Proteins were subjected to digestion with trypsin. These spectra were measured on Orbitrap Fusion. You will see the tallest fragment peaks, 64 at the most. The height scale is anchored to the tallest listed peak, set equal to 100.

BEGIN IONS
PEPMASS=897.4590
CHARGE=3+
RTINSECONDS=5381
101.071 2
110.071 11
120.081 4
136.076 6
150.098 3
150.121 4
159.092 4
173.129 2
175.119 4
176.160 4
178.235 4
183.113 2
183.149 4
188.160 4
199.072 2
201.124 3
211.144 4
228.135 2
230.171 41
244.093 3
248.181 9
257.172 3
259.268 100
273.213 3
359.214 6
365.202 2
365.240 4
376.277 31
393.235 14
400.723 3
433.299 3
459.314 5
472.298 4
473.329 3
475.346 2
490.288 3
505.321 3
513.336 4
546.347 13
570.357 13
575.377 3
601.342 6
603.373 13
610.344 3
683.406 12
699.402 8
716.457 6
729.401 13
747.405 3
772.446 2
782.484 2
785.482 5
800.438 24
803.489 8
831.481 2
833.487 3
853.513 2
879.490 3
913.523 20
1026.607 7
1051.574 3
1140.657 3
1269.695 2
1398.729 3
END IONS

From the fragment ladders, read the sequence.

The precursor ion at m/z 897.4590 carries charge 3+, so its neutral mass is 2689.355 Da.

y series from the C-terminal end, starting value H2O + H+ (19.018):
y1 376.277: +357.259 = K(+229.16)
y3 610.344: +234.067 = a gap that fits M(+15.99) + S (order open)
y4 747.405: +137.061 = H
How far from the last y ion to MH+? 1942.96 = a gap, left open

Reading from the N-terminal end, the b series starts at a proton (1.007):
b1 359.214: +358.207 = E with the terminal +229.16
b2 472.298: +113.084 = L/I
b3 601.342: +129.044 = E
b4 729.401: +128.059 = Q
b5 800.438: +71.037 = A
b6 913.523: +113.085 = L/I
b7 1026.607: +113.084 = L/I
b8 1140.657: +114.050 = N
b9 1269.695: +129.038 = E
b10 1398.729: +129.034 = E

The complement of y 747.405 lies 545.24 from b 1398.729: a gap, left open

Result: [TMT6plex]-ELEQALLNEE(545.24 Da)H(234.067 Da)K[TMT6plex], incomplete where a mass is shown. Read L as L or I.

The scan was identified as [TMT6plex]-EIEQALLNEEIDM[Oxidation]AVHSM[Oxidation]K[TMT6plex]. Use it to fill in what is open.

545.24: IDM[Oxidation]AV, 545.252 by calculation
234.067: SM[Oxidation], 234.067 by calculation
Total: 2689.371 Da calculated, 2689.355 Da from the precursor.

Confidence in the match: 0.90
Matched peaks:
  230.171 intact tag
  376.277 y1
  800.438 b5
  913.523 b6
  729.401 b4
  546.347 y3-CH4SO
  683.406 y4-CH4SO
  110.071 imm. H
  1026.607 b7
  601.342 b3
  359.214 b1
  459.314 y2-CH4SO
  472.298 b2
  1140.657 b8
  610.344 y3
  747.405 y4
  1398.729 b10
  1269.695 b9
  772.446 a5
  853.513 y6-CH4SO
  365.202 y4-H2O++
  101.071 imm. Q
Probable second peptide in the scan: [TMT6plex]-YPIISIEDGLDENDWEGHK[TMT6plex] [z=3] - b2 490.288, y2 513.336, y3 570.357, b3 603.373, y4 699.402, b4 716.457, b5 803.489